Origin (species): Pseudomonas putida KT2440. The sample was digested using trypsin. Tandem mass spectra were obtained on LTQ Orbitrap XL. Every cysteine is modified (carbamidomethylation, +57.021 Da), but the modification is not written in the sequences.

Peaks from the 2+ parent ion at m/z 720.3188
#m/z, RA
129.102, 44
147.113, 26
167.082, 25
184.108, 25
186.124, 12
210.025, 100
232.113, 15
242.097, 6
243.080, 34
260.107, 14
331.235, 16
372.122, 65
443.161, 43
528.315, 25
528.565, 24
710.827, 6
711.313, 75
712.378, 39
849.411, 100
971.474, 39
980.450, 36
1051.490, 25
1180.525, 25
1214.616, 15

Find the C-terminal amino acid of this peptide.
Lysine, symbol K.

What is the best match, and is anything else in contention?
QMEAMGCDSVAIK
Estimated confidence: confident
Also possible: none

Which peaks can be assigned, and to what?
129.102 = y1-H2O, 147.113 = y1, 232.113 = a2, 242.097 = b2-H2O, 243.080 = b2-NH3, 260.107 = b2, 331.235 = y3, 372.122 = b3-NH3, 443.161 = b4-NH3, 711.313 = precursor-H2O^2, 849.411 = y8, 980.450 = y9, 1051.490 = y10, 1180.525 = y11

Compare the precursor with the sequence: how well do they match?
Error in ppm: -1.7 (calculated m/z 720.3200).

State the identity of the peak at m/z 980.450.
m/z 980.450 corresponds to y9, i.e. the last 9 residues (MGCDSVAIK), charge 1+.

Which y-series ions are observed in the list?
y1, y3, y8, y9, y10 and y11.